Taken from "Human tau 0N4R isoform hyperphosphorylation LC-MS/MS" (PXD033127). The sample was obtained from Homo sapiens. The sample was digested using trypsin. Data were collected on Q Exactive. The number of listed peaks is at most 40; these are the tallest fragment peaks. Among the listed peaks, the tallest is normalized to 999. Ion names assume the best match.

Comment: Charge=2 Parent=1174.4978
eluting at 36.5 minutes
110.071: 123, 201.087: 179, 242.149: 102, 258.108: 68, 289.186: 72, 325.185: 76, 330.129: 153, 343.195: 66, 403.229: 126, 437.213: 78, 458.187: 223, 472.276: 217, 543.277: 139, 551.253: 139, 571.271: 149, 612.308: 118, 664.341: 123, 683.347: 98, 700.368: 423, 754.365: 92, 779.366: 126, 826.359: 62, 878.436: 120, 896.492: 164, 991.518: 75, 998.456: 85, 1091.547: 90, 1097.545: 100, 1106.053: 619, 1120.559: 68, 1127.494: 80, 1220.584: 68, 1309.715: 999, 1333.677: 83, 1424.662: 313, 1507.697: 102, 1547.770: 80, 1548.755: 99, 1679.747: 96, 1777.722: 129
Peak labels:
- y6, 612.308
- y7, 683.347
- y10, 998.456
- y11, 1127.494
- y14, 1424.662
- y17, 1777.722
- b2, 201.087
- b3, 330.129
- b5, 458.187
- b6, 571.271
- y15-H3PO4, 1507.697
- y17-H3PO4, 1679.747
- b9-H3PO4, 826.359
- a6, 543.277
- int. AGI, 242.149
- int. EAG, 258.108
- immonium H, 110.071
Leading candidate: AEEAGIGDT[Phospho]PSLEDEAAGHVTQA (probable, 90%)
PTMs: phosphorylation on T9
Elemental formula: C93H147N26O43P
Calculated mass: 2346.9853 Da
Precursor error: -1.8 ppm
Explained intensity: 35%
Cleavages seen: 9 of 22
Cleavage: one end was not made by the enzyme
Residues whose order the peaks leave open: A1-E2, A4-G5, G7-T9, P10-L12, D14-A16, G18-A23